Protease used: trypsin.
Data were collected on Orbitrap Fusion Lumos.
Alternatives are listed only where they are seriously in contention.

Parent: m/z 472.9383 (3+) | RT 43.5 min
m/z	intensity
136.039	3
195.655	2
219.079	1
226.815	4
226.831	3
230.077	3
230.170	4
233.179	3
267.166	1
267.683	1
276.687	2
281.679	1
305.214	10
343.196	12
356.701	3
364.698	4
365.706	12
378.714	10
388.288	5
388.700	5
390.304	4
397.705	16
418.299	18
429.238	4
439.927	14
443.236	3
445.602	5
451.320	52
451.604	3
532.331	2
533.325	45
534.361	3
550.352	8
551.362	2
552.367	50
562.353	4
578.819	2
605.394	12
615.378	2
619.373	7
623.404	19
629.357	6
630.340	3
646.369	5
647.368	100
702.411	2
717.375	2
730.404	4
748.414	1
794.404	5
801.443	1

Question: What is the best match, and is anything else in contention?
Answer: (+304.21)-LDNM(+15.99)ATK(+304.21)
Estimated confidence: very high

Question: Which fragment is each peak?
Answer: 219.079 [internal M(+15.99)A], 230.077 [internal DN], 267.683 [y2-H2O(2+)], 276.687 [y2(2+)], 305.214 [cleaved tag], 390.304 [a1], 418.299 [b1], 451.320 [y1], 451.604 [precursor-CH4SO(3+)], 533.325 [b2], 534.361 [y2-H2O], 552.367 [y2], 605.394 [y3-H2O], 619.373 [a3], 623.404 [y3], 629.357 [b3-H2O], 630.340 [b3-NH3], 647.368 [b3], 730.404 [b4-CH4SO], 794.404 [b4], 801.443 [b5-CH4SO]

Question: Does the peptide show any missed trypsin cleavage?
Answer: None were missed.

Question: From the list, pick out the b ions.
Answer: b1, b2, b3 and b4.